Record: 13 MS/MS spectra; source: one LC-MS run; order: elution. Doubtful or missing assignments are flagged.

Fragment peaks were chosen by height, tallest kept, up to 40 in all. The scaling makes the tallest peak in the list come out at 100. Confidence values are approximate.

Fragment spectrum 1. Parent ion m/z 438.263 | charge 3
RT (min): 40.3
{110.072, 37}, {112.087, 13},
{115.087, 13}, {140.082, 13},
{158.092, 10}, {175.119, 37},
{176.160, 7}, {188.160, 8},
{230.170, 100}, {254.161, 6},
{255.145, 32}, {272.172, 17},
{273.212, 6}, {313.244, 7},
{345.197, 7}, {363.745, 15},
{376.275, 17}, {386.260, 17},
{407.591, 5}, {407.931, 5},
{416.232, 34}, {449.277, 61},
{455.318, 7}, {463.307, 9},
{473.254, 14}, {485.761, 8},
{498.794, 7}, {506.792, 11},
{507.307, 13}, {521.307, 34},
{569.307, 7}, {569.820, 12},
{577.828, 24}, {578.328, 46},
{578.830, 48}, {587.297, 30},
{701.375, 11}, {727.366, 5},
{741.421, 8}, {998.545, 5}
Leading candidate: [TMT6plex]-AN[Deamidated]GNPK[TMT6plex]PR (99%)
PTMs: a TMT 6/10/11-plex tag on the N-terminus, deamidation on N2 and a TMT 6/10/11-plex tag on K6 | Bonds covered: 6 of 7
Peak labels: 112.087 immonium R-NH3, 158.092 y1-NH3+, 175.119 y1+, 230.170 whole tag, 254.161 y2-H2O+, 255.145 y2-NH3+, 272.172 y2+, 273.212 a1+, 363.745 y4++, 416.232 b2+, 449.277 y6++, 473.254 b3+, 506.792 y7++, 521.307 b6++, 587.297 b4+

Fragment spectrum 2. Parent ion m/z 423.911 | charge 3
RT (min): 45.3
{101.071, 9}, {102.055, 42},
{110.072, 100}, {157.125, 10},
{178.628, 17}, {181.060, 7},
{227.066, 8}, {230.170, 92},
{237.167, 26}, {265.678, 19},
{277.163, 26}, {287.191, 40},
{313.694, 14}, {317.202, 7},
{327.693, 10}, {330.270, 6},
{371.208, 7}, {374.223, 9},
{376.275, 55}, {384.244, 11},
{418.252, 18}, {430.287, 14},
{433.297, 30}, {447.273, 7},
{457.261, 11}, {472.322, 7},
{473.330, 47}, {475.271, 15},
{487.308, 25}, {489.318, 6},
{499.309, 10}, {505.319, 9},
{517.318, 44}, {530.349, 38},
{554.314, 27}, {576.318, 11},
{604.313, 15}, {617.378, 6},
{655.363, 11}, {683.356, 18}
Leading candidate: [TMT6plex]-GPP[Oxidation]GENPK[TMT6plex] (75%) or none of these (25%)
Peak labels: 102.055 immonium E, 230.170 whole tag, 237.167 y2++, 287.191 b1+, 376.275 y1+, 384.244 b2+, 473.330 y2+, 554.314 b4+, 655.363 a5+, 683.356 b5+

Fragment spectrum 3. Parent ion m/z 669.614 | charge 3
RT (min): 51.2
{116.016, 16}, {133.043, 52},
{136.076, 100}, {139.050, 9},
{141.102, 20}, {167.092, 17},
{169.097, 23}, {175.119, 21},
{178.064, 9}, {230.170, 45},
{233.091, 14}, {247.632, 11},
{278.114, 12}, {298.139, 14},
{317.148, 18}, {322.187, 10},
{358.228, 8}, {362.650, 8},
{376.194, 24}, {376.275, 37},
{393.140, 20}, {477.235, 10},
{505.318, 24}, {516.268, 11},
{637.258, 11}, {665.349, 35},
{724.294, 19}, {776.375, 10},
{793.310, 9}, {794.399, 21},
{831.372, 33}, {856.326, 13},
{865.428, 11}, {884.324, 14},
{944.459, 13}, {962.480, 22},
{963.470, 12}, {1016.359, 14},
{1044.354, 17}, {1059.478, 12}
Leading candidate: [TMT6plex]-SC[Carbamidomethyl]C[Carbamidomethyl]SC[Carbamidomethyl]C[Carbamidomethyl]PAEC[Carbamidomethyl]EK[TMT6plex] at M+1 (99%)
PTMs: a TMT 6/10/11-plex tag on the N-terminus, carbamidomethylation on C2, carbamidomethylation on C3, carbamidomethylation on C5, carbamidomethylation on C6, carbamidomethylation on C10 and a TMT 6/10/11-plex tag on K12 | Bonds covered: 9 of 11
Peak labels: 133.043 immonium C(cam), 230.170 whole tag, 298.139 int. PAE, 376.275 y1+, 477.235 b2+, 505.318 y2+, 637.258 b3+, 665.349 y3+, 724.294 b4+, 776.375 y4-H2O+, 856.326 a5+, 865.428 y5+, 884.324 b5+, 962.480 y6+, 1016.359 a6+, 1044.354 b6+

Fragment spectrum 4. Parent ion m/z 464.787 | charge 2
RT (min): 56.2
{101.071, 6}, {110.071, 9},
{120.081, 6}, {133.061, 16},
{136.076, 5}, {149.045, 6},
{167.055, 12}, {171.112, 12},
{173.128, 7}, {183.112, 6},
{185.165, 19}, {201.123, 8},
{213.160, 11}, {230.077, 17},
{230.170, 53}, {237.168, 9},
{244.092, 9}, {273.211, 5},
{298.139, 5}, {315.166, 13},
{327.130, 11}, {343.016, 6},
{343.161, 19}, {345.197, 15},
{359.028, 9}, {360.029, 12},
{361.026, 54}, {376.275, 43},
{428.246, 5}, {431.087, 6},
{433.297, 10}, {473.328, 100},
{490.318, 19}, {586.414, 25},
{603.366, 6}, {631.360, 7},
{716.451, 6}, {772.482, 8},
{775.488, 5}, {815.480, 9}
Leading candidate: IGGDLPK[TMT6plex] (98%)
PTMs: a TMT 6/10/11-plex tag on K7 | Bonds covered: 5 of 6
Peak labels: 171.112 b2+, 230.077 int. GGD, 230.170 whole tag, 315.166 a4+, 343.161 b4+, 376.275 y1+, 473.328 y2+, 586.414 y3+, 815.480 y6+

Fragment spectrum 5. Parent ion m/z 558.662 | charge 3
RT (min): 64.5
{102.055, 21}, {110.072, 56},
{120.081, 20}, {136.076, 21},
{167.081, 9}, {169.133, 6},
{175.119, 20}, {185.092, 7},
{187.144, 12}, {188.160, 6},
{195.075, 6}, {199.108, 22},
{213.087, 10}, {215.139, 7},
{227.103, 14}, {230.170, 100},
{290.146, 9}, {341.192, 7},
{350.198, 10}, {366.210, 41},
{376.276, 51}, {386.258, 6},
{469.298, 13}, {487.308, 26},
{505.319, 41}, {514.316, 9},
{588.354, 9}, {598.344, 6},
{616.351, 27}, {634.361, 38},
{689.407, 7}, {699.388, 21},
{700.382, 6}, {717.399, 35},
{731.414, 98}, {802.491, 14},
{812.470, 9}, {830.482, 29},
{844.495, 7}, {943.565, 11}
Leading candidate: EK[TMT6plex]ETILPEEK[TMT6plex] (99%)
PTMs: a TMT 6/10/11-plex tag on K2 and a TMT 6/10/11-plex tag on K10 | Bonds covered: 8 of 9
Peak labels: 102.055 a1+, 187.144 int. TI-CO, 199.108 int. PE-CO, 215.139 int. TI, 227.103 int. PE, 230.170 whole tag, 350.198 b4-H2O++, 366.210 y4++, 376.276 y1+, 469.298 b2-H2O+, 487.308 b2+, 505.319 y2+, 588.354 a3+, 598.344 b3-H2O+, 616.351 b3+, 634.361 y3+, 689.407 a4+, 699.388 b4-H2O+, 717.399 b4+, 731.414 y4+, 802.491 a5+, 812.470 b5-H2O+, 830.482 b5+, 844.495 y5+, 943.565 b6+

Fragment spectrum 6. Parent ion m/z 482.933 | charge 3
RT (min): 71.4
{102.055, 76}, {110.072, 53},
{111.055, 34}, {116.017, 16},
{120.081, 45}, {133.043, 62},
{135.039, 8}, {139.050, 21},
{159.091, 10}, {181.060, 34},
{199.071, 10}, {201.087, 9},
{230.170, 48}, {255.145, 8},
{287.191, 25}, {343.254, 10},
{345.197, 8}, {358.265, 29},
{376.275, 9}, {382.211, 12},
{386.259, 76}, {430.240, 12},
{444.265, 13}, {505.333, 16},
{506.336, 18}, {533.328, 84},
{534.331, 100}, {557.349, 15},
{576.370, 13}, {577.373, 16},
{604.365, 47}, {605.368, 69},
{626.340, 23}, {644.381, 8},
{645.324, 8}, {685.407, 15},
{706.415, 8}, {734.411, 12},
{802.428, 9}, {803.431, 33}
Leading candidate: [TMT6plex]-TALELSGDPTGR at M+1 (50%) or [TMT6plex]-PSETGLTGRSGR (5%) or none of these (45%)
More than one peptide fits the precursor and some of the fragments.
Peak labels for the first candidate: 102.055 immonium E, 230.170 whole tag, 430.240 y4+, 644.381 b4+

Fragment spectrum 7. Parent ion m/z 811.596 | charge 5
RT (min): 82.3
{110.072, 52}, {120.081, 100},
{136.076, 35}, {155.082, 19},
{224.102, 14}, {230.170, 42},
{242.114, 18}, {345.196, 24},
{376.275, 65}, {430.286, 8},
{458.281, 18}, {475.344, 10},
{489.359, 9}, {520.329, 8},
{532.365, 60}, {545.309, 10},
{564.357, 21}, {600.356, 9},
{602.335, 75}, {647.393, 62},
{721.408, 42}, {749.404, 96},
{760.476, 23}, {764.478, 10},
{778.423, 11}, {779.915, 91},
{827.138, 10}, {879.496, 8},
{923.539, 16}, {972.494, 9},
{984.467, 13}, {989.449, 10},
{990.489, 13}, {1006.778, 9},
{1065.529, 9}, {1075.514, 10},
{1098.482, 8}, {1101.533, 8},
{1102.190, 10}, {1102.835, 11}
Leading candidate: [TMT6plex]-DLSGFPGSLNQQEEDDRDC[Carbamidomethyl]VHHHNIYIN[Deamidated]GVK[TMT6plex] at M+1 (60%) or [TMT6plex]-DLSGFPGSLN[Deamidated]QQEEDDRDC[Carbamidomethyl]VHHHNIYIN[Deamidated]GVK[TMT6plex] (10%) or [TMT6plex]-DLSGFPGSLNQQEEDDRDC[Carbamidomethyl]VHHHN[Deamidated]IYIN[Deamidated]GVK[TMT6plex] (10%) or none of these (20%)
Peak labels for the first candidate: 110.072 immonium H, 120.081 immonium F, 136.076 immonium Y, 155.082 int. PG, 224.102 int. PGS-H2O, 230.170 whole tag, 242.114 int. PGS, 345.196 b1+, 376.275 y1+, 430.286 a2+, 458.281 b2+, 475.344 y2+, 532.365 y3+, 545.309 b3+, 602.335 b4+, 647.393 y4+, 721.408 a5+, 749.404 b5+, 760.476 y5+, 923.539 y6+, 972.494 b8-H2O+, 1102.190 y26+++

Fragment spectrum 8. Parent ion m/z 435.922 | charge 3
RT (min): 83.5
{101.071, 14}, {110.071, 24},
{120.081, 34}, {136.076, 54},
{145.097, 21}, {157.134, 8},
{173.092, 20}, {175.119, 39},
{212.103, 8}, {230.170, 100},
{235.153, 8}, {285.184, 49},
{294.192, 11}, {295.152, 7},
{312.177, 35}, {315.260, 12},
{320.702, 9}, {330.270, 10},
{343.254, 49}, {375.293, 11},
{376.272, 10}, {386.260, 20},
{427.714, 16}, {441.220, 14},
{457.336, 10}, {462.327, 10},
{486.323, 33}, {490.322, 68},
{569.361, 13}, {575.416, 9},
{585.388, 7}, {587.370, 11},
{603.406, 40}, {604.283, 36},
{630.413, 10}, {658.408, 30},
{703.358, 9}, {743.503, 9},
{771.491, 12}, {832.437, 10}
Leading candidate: [TMT6plex]-LFLVYEHR (99%)
PTMs: a TMT 6/10/11-plex tag on the N-terminus | Bonds covered: 7 of 7
Peak labels: 110.071 immonium H, 120.081 immonium F, 136.076 immonium Y, 175.119 y1+, 230.170 whole tag, 295.152 y2-NH3+, 312.177 y2+, 315.260 a1+, 343.254 b1+, 441.220 y3+, 462.327 a2+, 490.322 b2+, 575.416 a3+, 603.406 b3+, 604.283 y4+, 703.358 y5+

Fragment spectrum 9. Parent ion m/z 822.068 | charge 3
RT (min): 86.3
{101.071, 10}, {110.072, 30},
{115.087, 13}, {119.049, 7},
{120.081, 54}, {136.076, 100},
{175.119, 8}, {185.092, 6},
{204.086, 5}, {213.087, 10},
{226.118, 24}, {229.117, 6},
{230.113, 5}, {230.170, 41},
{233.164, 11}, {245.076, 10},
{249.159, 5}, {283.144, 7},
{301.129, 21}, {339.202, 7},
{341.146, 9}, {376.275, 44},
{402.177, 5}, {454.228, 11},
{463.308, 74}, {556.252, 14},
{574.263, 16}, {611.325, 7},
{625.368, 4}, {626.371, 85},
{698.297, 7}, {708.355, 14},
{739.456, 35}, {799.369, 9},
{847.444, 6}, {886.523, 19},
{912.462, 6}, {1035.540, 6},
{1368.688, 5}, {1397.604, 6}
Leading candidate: YHTTAPQLDEDGSYFLYSK[TMT6plex] (99%)
PTMs: a TMT 6/10/11-plex tag on K19 | Bonds covered: 10 of 18
Peak labels: 101.071 immonium Q, 110.072 immonium H, 120.081 immonium F, 136.076 immonium Y, 226.118 int. PQ, 229.117 int. LD, 230.170 whole tag, 245.076 int. DE, 301.129 b2+, 339.202 int. PQL, 376.275 y1+, 402.177 b3+, 454.228 int. PQLD, 463.308 y2+, 556.252 b5-H2O+, 574.263 b5+, 626.371 y3+, 698.297 int. PQLDED, 739.456 y4+, 799.369 b7+, 886.523 y5+, 912.462 b8+, 1397.604 b13-H2O+

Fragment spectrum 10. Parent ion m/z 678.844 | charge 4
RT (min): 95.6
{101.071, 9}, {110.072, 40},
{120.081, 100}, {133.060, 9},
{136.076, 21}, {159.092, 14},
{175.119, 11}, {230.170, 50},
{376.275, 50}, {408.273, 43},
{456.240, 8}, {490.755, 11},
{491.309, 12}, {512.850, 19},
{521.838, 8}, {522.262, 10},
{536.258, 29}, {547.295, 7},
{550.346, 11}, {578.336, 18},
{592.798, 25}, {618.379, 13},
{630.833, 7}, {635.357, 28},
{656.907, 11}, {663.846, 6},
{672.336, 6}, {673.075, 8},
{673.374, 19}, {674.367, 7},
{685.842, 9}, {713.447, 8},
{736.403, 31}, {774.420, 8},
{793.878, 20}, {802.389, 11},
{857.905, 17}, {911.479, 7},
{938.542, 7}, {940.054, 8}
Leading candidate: [TMT6plex]-LQSDTHC[Carbamidomethyl]LWTDQFLTGSDK[TMT6plex] at M+2 (98%)
PTMs: a TMT 6/10/11-plex tag on the N-terminus, carbamidomethylation on C7 and a TMT 6/10/11-plex tag on K19 | Bonds covered: 13 of 18
Peak labels: 101.071 immonium Q, 110.072 immonium H, 120.081 immonium F, 159.092 immonium W, 230.170 whole tag, 376.275 y1+, 456.240 b6++, 491.309 y2+, 536.258 b7++, 578.336 y3+, 592.798 b8++, 635.357 y4+, 673.374 b4+, 685.842 b9++, 736.403 y5+, 774.420 b5+, 793.878 b11++, 857.905 b12++, 911.479 b6+

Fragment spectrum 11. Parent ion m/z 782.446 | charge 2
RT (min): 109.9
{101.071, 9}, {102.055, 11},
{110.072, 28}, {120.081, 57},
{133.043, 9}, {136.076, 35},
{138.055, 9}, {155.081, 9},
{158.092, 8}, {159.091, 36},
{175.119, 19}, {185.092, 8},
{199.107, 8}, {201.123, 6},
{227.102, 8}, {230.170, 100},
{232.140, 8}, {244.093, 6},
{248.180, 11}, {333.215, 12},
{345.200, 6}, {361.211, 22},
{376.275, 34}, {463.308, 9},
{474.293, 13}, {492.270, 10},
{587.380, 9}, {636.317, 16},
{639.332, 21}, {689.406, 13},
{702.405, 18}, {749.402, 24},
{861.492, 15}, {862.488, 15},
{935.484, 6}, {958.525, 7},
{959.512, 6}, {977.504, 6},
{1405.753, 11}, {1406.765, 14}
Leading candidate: [TMT6plex]-MLLDQQ[Deamidated]LLFGR (35%) or [TMT6plex]-MLLDQ[Deamidated]QLLFGR (35%) or [TMT6plex]-MLLDQQLLFGR at M+1 (20%) or none of these (10%)
Peak labels for the first candidate: 101.071 immonium Q, 120.081 immonium F, 158.092 y1-NH3+, 175.119 y1+, 230.170 whole tag, 232.140 y2+, 333.215 a1+, 361.211 b1+, 474.293 b2+, 587.380 b3+, 702.405 b4+, 959.512 b6+, 977.504 y8+

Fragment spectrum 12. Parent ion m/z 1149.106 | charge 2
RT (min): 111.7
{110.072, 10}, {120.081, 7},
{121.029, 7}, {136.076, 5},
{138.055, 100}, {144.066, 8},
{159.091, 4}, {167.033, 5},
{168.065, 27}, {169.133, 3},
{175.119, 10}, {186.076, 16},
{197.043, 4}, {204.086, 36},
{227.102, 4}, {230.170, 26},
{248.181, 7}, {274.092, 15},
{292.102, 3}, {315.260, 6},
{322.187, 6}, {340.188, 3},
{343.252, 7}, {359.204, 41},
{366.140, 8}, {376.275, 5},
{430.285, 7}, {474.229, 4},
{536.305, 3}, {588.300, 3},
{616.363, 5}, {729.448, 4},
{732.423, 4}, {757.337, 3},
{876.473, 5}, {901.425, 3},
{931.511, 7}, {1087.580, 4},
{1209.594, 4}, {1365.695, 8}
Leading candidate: [TMT6plex]-ISWLSN[Deamidated]GVPIEIAPDDPSR at M+1 (90%)
PTMs: a TMT 6/10/11-plex tag on the N-terminus and deamidation on N6 | Bonds covered: 10 of 18
Peak labels: 159.091 immonium W, 175.119 y1+, 230.170 whole tag, 315.260 a1+, 340.188 int. PIE, 343.252 b1+, 359.204 y3+, 430.285 b2+, 474.229 y4+, 616.363 b3+, 729.448 b4+, 757.337 y7+, 931.511 b6+, 1087.580 b8+, 1209.594 y11+, 1365.695 y13+

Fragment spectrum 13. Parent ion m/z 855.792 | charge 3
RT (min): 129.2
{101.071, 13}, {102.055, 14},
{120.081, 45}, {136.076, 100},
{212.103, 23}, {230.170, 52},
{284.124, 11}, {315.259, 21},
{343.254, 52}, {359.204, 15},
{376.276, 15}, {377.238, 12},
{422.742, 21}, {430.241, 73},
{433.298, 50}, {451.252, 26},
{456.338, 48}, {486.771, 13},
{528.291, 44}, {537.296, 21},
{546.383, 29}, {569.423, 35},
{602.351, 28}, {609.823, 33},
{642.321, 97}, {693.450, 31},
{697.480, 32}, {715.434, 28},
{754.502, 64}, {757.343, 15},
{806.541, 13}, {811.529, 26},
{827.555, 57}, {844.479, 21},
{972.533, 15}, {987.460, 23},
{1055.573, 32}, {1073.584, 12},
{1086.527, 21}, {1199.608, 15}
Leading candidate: [TMT6plex]-FPGALEGATYILVM[Oxidation]VDPDAPSR at M+1 (90%)
PTMs: a TMT 6/10/11-plex tag on the N-terminus and oxidation on M14 | Bonds covered: 10 of 21
Peak labels: 102.055 immonium E, 120.081 immonium F, 136.076 immonium Y, 230.170 whole tag, 284.124 int. PDA, 359.204 y3+, 377.238 b1+, 430.241 y4+, 602.351 b4+, 642.321 y6+, 715.434 b5+, 757.343 y7+, 844.479 b6+, 972.533 b8+, 1055.573 b9-H2O+, 1073.584 b9+

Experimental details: This one is from Canis lupus familiaris. The sample: material: cerebrospinal fluid. Cleavage enzyme: trypsin. Recorded on Q Exactive Plus.